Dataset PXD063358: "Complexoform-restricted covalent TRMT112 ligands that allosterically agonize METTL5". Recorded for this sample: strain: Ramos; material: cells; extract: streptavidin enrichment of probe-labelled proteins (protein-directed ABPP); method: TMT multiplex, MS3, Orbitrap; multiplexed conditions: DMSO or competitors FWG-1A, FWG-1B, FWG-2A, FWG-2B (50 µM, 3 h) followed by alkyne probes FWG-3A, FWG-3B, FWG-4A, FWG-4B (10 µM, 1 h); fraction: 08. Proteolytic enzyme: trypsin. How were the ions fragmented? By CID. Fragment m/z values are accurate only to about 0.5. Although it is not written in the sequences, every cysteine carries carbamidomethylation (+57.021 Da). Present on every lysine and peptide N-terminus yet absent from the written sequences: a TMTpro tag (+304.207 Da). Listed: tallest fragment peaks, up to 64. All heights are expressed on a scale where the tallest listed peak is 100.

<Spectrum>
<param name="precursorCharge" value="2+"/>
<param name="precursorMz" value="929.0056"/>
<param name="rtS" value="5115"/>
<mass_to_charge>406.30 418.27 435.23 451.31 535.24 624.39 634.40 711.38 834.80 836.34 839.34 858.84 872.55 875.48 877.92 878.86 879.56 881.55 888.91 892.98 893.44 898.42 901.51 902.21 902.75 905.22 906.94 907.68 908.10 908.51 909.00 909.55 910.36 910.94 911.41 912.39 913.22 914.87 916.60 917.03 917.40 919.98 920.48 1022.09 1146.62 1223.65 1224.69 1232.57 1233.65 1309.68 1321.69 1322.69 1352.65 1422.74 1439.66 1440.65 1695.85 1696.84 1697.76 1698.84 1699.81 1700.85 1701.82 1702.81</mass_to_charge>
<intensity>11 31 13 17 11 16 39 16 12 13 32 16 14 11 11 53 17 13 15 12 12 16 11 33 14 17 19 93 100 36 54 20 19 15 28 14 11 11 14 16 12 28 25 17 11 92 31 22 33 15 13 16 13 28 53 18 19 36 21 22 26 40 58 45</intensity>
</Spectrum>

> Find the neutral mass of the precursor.
Neutral mass = 2 × (m/z − 1.00728) = 1855.997 Da.

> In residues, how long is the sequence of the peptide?
Its length is 13 residues.

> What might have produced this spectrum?
LSEPSSLQYLPYR, 99%

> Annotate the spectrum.
418.27 b1; 435.23 y3; 634.40 b3; 711.38 y5; 839.34 y6; 919.98 precursor-H2O++; 1146.62 b8; 1223.65 y10; 1224.69 y10 M+1; 1309.68 b9; 1352.65 y11; 1422.74 b10; 1439.66 y12; 1440.65 y12 M+1

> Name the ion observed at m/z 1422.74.
m/z 1422.74 is b10: the first 10 residues (LSEPSSLQYL), charge 1+.

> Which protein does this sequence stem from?
3-hydroxy-3-methylglutaryl-coenzyme A reductase (HMGCR, P04035), residues 503 to 515.